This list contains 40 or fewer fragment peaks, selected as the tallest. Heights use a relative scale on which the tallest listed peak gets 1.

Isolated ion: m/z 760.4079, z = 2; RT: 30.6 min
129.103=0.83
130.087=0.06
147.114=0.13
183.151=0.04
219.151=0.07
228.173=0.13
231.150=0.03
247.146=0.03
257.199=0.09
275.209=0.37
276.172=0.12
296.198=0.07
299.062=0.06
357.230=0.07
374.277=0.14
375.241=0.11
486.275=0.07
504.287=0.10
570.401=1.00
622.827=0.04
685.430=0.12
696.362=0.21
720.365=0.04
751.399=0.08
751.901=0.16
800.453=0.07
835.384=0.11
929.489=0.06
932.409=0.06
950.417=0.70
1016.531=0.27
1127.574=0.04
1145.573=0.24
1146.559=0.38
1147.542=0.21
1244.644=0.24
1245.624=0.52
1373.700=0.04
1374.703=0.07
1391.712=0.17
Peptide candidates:
1) KFVESEDDPVVKK (99%)
Molecular formula: C68H110N16O23
Bond coverage: 11 of 12
Species: Homo sapiens
Measured neutral mass: 1518.801 Da
Stretches of unproven order: P9-V10
Peaks accounted for: 129.103 y1-H2O; 130.087 y1-NH3; 147.114 y1; 219.151 int. FV-CO; 228.173 int. VK; 247.146 int. FV; 257.199 y2-H2O; 275.209 y2; 276.172 b2; 296.198 int. PVV; 357.230 b3-H2O; 374.277 y3; 375.241 b3; 486.275 b4-H2O; 504.287 b4; 570.401 y5; 622.827 y11++; 685.430 y6; 696.362 y12++; 720.365 b6; 751.399 prec-H2O++; 751.901 prec-NH3++; 800.453 y7; 835.384 b7; 929.489 y8; 932.409 b8-H2O; 950.417 b8; 1016.531 y9; 1127.574 y10-H2O; 1145.573 y10; 1244.644 y11; 1245.624 b11; 1373.700 b12; 1374.703 y12-NH3; 1391.712 y12

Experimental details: The origin of the sample is Homo sapiens. Digested with trypsin. Fragment ions were generated by HCD.